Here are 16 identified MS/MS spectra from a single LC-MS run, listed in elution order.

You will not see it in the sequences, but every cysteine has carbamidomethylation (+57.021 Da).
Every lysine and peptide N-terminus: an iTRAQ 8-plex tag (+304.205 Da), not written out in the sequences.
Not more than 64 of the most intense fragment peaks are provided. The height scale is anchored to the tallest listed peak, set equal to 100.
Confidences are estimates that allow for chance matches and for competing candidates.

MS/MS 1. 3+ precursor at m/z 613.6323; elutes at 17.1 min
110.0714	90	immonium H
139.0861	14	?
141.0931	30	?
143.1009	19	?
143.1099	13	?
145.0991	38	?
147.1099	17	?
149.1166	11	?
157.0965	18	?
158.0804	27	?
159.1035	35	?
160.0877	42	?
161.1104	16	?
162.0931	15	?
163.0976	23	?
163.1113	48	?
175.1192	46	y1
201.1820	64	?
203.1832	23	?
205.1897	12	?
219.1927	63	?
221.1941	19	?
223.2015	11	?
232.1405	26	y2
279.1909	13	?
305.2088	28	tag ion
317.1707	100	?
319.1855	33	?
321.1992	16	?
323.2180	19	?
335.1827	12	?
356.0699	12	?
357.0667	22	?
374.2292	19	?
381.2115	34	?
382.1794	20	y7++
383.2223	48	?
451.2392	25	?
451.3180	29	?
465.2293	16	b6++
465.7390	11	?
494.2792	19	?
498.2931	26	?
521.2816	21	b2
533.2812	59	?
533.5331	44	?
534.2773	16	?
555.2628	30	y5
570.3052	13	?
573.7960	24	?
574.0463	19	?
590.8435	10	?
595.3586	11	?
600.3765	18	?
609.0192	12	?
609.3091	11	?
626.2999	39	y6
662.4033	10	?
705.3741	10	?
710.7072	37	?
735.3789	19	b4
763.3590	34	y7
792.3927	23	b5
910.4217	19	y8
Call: SEVDGHFHAGHEGR (very strong, 99%)

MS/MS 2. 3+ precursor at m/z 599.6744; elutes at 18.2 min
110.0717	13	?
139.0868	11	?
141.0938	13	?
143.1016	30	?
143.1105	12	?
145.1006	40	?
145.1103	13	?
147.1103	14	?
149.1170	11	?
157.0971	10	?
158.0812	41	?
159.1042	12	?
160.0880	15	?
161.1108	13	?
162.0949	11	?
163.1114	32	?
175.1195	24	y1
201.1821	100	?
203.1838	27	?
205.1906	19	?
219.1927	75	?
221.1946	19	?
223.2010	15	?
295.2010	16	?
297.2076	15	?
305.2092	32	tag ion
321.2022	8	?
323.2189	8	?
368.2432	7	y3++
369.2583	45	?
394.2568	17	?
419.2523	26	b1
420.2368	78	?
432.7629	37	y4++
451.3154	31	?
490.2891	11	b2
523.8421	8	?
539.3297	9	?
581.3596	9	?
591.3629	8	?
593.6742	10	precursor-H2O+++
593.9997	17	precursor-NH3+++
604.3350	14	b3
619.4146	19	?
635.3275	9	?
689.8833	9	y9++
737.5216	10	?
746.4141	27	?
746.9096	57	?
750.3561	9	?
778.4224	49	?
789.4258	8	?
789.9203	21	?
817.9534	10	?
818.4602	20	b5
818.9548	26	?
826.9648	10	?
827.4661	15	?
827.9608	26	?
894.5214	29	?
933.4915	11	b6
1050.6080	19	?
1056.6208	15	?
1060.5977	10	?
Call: NANLTDEQKR (strong, 90%)

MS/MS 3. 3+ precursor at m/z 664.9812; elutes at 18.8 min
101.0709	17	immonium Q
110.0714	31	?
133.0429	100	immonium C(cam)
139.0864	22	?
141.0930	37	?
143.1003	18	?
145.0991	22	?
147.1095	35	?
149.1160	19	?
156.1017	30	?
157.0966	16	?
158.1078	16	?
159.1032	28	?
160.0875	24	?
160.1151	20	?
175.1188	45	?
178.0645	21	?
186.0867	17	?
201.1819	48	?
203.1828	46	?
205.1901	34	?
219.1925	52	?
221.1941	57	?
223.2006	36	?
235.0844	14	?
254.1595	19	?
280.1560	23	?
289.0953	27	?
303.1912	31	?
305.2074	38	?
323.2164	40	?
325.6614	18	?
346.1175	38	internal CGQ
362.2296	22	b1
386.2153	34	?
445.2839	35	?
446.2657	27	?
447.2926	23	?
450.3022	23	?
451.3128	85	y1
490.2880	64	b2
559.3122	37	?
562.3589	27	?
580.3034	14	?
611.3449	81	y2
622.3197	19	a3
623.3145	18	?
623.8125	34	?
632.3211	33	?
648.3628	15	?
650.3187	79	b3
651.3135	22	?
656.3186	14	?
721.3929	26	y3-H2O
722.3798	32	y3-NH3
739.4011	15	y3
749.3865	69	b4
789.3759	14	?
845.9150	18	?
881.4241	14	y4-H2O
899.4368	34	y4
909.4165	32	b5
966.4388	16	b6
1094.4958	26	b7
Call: GQCVCGQCQCK (very strong, 99%)

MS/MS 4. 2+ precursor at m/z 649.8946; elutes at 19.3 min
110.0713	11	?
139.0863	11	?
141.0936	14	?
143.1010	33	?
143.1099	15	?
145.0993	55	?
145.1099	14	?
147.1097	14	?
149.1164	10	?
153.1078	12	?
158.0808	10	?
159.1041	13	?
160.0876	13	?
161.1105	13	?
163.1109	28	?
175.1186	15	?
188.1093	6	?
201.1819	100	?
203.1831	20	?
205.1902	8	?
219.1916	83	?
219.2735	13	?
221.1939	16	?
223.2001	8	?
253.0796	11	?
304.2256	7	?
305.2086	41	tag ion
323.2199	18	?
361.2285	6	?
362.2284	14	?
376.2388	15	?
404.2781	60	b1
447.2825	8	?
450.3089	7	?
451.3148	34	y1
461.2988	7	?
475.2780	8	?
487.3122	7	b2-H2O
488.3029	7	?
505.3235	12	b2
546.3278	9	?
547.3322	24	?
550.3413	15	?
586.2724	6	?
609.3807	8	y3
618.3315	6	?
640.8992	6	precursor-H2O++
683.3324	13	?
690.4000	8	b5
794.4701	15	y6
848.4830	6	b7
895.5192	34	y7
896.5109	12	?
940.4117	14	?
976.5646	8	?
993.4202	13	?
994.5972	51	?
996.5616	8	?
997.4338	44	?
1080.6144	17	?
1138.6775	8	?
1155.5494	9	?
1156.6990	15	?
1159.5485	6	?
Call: VTGGAASK (strong, 95%)

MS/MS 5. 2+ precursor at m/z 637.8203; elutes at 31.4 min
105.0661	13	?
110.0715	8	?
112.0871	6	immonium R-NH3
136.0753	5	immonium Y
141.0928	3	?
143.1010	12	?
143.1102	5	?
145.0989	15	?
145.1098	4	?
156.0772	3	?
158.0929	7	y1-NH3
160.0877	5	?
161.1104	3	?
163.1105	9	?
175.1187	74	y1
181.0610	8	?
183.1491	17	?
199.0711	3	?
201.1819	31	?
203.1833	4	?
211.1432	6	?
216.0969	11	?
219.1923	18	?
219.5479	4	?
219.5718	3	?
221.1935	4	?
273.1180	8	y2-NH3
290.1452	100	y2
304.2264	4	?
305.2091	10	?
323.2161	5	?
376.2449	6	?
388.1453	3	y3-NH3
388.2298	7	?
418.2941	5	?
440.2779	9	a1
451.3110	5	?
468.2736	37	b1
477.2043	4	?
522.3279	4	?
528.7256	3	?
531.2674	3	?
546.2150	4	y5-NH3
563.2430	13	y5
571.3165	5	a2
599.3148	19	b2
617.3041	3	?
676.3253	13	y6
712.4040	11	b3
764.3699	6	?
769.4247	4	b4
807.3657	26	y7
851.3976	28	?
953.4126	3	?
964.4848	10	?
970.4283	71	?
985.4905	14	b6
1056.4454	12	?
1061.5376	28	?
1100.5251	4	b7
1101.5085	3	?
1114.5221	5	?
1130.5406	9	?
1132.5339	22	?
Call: YMLGTDDR (very strong, 99%)

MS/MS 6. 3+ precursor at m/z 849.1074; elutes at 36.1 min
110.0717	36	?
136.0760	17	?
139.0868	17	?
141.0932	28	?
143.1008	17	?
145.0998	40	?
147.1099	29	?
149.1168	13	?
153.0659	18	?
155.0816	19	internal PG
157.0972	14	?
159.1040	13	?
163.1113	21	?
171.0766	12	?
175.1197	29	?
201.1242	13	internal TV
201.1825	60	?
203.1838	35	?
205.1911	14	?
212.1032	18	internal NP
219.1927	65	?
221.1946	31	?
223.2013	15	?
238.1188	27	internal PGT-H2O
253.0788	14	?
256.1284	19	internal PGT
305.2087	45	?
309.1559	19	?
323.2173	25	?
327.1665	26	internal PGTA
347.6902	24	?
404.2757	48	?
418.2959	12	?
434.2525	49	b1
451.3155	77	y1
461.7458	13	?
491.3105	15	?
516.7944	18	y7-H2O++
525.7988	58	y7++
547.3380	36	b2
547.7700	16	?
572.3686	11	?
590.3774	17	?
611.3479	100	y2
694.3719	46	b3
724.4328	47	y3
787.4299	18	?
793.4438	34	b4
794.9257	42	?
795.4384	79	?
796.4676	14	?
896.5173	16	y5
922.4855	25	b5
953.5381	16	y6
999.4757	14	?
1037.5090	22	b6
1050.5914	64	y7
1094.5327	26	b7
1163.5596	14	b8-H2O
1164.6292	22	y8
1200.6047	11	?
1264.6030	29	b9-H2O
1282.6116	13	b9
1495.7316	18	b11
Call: EIM(+15.99)VEDGSTVNPGTAICK (very strong, 99%)

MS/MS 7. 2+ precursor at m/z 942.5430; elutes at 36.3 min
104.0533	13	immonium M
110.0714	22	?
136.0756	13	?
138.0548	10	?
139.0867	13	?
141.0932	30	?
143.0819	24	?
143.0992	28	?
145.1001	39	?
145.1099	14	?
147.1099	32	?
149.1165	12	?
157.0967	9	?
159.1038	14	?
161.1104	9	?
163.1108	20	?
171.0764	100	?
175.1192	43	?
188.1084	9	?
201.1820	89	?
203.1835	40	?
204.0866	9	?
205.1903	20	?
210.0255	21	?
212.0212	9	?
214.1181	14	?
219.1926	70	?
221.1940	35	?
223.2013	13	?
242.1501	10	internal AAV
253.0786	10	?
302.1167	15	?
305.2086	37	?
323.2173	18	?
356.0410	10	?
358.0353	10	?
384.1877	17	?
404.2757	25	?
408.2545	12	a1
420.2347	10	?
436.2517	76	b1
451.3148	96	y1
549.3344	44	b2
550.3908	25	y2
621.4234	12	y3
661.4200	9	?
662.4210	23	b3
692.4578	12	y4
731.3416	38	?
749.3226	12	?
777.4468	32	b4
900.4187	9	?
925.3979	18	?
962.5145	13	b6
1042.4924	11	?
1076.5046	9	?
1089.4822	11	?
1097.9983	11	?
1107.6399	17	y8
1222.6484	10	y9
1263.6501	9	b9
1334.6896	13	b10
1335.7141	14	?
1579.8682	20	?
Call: MIIDGQTEAAVK (very strong, 99%)

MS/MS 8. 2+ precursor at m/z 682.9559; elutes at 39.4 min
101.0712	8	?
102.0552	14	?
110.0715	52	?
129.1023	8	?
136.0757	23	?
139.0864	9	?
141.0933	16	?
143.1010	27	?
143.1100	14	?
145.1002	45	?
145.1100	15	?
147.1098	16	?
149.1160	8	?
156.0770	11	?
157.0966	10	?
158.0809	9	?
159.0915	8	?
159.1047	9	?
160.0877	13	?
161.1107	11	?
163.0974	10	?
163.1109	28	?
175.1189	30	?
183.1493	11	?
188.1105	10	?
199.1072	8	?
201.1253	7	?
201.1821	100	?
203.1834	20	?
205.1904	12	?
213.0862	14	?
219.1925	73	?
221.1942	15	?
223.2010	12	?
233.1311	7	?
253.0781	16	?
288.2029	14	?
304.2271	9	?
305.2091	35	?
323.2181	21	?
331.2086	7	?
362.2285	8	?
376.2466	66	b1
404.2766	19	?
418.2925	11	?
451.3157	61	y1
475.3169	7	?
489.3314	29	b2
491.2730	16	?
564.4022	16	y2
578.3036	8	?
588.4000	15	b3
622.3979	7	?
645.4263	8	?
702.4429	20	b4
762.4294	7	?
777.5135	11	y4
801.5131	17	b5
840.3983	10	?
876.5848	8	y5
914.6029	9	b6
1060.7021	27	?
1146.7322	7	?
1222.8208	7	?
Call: ALVNVIK (strong, 95%)

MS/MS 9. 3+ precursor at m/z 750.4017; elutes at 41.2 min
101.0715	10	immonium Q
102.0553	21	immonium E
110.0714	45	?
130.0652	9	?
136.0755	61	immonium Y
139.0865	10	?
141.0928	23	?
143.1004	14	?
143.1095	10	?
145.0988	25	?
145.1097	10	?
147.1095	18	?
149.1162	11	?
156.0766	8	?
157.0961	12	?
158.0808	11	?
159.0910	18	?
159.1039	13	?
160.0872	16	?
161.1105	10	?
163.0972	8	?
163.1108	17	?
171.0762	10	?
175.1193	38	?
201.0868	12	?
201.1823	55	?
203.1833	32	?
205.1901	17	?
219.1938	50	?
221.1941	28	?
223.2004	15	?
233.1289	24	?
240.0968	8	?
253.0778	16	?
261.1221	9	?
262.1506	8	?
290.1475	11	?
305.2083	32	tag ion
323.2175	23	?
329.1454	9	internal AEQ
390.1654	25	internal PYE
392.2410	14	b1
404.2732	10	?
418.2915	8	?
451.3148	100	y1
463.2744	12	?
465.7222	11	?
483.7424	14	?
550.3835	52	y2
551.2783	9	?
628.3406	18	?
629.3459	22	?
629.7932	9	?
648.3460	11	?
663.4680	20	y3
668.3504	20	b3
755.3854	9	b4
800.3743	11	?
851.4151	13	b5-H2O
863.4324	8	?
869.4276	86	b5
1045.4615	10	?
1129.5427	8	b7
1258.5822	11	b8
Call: SFESNPYEAEQLVK (very strong, 99%)

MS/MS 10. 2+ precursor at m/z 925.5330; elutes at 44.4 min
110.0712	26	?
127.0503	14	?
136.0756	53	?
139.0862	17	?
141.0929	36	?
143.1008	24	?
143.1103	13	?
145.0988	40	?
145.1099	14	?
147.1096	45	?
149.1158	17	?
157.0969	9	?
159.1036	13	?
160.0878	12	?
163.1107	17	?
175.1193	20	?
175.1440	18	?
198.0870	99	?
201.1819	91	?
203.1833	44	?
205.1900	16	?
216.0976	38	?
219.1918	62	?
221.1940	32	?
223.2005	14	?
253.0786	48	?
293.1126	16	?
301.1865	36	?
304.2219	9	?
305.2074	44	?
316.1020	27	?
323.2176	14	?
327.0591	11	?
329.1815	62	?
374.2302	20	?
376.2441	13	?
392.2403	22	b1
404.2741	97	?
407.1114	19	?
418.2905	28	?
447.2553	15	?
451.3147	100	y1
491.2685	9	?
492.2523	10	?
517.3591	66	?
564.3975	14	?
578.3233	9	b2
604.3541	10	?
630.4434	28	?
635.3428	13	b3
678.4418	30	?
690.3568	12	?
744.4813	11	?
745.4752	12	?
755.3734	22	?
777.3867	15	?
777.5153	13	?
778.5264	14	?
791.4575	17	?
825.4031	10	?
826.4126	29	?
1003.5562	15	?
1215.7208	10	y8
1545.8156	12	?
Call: SWGPPDLTLQK (strong, 90%)

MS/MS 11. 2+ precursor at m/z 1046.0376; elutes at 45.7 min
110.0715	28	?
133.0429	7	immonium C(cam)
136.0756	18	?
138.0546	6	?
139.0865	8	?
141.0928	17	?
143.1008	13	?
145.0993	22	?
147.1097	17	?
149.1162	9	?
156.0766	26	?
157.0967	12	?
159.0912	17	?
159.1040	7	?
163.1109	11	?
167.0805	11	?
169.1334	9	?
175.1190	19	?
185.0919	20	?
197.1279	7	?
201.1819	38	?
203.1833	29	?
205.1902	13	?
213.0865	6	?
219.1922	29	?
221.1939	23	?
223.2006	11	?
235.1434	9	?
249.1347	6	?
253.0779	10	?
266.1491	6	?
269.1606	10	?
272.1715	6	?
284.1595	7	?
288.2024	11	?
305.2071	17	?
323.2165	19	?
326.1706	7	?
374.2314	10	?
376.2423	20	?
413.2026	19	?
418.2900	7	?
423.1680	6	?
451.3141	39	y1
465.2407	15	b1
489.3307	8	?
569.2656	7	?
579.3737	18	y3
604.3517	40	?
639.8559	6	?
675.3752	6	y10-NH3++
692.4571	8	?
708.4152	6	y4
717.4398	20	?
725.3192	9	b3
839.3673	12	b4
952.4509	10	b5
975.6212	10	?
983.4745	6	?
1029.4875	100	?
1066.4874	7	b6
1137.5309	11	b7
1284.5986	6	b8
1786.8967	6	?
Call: CMENINAFVEGAK (strong, 90%)

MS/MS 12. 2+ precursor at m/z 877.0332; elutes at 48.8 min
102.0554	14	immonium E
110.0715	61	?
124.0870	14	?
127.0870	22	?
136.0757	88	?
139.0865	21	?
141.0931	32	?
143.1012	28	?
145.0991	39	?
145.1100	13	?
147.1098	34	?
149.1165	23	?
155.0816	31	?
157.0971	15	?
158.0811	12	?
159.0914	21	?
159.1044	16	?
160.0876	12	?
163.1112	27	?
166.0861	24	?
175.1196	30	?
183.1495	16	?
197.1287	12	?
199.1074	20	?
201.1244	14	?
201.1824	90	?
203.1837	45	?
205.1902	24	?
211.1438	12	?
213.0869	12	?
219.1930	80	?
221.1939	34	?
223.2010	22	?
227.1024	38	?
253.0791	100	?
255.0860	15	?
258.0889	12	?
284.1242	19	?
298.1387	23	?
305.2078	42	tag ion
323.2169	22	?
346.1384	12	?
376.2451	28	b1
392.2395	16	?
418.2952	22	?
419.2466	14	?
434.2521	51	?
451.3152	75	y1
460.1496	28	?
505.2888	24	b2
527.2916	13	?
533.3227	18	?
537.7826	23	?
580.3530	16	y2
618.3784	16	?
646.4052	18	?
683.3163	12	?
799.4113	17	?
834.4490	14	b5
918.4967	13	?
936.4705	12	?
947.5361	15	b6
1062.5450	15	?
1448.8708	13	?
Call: AEESLLLLEK (strong, 90%)

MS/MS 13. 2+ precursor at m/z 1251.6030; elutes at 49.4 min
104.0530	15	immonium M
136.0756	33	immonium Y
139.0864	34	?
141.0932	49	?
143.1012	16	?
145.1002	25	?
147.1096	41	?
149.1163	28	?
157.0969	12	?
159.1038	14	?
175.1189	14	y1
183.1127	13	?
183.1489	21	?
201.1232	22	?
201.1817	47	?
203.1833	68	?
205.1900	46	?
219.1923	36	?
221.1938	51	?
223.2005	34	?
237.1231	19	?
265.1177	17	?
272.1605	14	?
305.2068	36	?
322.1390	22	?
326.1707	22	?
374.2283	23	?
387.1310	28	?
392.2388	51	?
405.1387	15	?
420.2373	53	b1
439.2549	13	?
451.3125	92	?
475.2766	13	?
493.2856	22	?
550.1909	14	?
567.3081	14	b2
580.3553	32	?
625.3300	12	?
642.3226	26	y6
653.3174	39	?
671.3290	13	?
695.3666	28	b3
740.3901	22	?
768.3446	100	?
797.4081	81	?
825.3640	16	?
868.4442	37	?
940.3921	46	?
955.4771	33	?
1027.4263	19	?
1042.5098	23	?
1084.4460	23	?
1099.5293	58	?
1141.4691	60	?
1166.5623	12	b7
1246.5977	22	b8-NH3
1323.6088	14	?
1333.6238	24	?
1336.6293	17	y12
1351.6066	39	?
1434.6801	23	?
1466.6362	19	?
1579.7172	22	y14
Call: DFQVENEPVFGYMPGSPER (strong, 90%)

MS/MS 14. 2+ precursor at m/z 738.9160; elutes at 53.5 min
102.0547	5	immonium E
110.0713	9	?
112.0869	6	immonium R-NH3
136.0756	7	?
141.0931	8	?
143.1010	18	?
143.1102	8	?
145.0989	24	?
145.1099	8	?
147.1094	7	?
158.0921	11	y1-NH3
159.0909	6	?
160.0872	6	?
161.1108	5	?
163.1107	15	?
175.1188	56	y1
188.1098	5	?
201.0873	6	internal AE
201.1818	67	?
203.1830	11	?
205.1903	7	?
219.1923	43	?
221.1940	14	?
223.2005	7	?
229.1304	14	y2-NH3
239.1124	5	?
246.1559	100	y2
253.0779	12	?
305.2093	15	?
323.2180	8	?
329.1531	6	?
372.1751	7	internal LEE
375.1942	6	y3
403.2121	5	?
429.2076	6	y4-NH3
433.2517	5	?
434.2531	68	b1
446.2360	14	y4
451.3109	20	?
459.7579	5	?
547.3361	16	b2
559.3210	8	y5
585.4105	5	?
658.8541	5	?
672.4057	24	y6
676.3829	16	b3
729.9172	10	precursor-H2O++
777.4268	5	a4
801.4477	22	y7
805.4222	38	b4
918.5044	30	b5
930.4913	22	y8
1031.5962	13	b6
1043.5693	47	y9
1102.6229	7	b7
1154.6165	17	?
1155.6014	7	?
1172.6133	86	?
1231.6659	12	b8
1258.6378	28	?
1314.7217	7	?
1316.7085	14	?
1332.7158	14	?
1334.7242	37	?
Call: ELEELLAEAR (very strong, 99%)

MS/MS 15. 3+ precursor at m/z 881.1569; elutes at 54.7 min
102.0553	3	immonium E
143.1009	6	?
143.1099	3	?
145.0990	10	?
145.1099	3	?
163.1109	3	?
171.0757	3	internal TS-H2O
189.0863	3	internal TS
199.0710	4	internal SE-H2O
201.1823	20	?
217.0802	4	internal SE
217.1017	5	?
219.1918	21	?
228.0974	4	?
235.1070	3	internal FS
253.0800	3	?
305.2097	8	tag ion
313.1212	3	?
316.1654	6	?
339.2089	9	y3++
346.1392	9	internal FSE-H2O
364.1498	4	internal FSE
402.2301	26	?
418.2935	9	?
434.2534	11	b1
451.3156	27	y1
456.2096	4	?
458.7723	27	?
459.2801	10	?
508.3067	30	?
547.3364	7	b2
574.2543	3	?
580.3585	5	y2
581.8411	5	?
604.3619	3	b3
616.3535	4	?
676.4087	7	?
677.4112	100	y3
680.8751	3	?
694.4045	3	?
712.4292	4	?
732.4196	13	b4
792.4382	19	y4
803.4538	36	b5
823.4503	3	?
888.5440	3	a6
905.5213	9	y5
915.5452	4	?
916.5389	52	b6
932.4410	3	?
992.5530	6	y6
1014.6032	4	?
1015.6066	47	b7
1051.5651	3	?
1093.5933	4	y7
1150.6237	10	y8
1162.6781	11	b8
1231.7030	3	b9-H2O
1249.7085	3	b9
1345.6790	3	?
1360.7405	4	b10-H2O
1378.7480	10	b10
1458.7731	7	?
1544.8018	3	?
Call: ELGQALVFSEIGTSLDPEK (very strong, 99%)
Further peaks fit a co-eluting peptide: LFEELDNFK (2+, m/z 881.99): b3 694.40, y3 712.43, b4 823.45, b6 1051.57

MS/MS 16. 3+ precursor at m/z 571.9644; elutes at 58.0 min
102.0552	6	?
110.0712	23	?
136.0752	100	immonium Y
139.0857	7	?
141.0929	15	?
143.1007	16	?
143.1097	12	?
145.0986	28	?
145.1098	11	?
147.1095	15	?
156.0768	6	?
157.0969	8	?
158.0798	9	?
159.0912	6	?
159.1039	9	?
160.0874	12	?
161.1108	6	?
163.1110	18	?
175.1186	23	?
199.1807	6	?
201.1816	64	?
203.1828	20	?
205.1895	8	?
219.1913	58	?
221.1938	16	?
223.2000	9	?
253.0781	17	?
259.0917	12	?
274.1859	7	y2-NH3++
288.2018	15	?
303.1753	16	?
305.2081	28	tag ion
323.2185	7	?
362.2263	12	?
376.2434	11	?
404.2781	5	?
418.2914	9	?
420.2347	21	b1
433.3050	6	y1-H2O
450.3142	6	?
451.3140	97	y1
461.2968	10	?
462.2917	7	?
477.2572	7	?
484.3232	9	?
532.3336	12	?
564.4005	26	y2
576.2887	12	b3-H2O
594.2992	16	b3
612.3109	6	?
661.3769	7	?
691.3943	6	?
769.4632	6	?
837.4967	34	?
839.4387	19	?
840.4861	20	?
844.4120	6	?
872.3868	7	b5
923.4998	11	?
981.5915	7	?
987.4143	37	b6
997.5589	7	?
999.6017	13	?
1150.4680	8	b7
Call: DSSYDDYLK (very strong, 99%)

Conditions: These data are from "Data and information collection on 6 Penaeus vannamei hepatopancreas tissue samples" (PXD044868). Taxonomy: Penaeus vannamei. Conditions of this sample: material: hepatopancreas; treatment: white spot syndrome virus infection; time: 12 h post infection. Proteolytic enzyme: trypsin. Instrument for these spectra: Q Exactive HF.